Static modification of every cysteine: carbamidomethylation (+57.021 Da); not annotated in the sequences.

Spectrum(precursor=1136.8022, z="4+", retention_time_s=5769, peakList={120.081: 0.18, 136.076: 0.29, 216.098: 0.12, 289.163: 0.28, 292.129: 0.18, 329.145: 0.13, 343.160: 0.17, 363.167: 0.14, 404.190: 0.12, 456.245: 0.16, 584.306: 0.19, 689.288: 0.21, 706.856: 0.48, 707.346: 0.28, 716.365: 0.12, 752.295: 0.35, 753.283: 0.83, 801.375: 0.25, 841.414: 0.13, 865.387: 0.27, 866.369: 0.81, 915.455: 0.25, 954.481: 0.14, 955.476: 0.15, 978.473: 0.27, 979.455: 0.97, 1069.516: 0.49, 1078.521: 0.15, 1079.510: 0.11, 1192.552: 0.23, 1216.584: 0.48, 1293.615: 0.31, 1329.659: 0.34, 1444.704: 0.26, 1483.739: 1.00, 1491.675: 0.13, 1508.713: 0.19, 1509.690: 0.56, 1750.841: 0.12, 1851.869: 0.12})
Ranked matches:
  LDNLQQEIDFLTALYQAELSQMQTQISETNVILSM(ox)DN(deam)NR (highly likely)
  LDNLQQEIDFLTALYQAELSQMQTQISETNVILSM(ox)DNN(deam)R (less likely)
Mods: oxidation on M35 and deamidation on N37
Theoretical neutral mass: 4543.1734 Da
Mass error: +1.4 ppm
Matched intensity: 78%
Cleavages seen: 19 of 38
Source protein: Keratin, type II cytoskeletal 1 (KRT1, P04264)
Protein positions: 305-343
Neutral mass: 4543.180 Da
Marked peaks for the first candidate:
y2	289.163
y3	404.190
y6	753.283
y7	866.369
y8	979.455
y9	1078.521
y10	1192.552
y11	1293.615
y13	1509.690
y15	1750.841
y16	1851.869
b3	343.160
b4	456.245
b5	584.306
b7	841.414
b8	954.481
b9	1069.516
b10	1216.584
b11	1329.659
y6-CH4SO	689.288
y8-CH4SO	915.455
y13-H2O	1491.675
b13-H2O	1483.739
internal-SQ	216.098
internal-YQ	292.129
internal-QAE	329.145
internal-YQA	363.167
Imm-F	120.081
Imm-Y	136.076
b8 isotope	955.476

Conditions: Taxon: Homo sapiens. Recorded for this sample: material: laser-microdissected glomeruli (FFPE kidney biopsy). Peptides were produced with trypsin as the protease.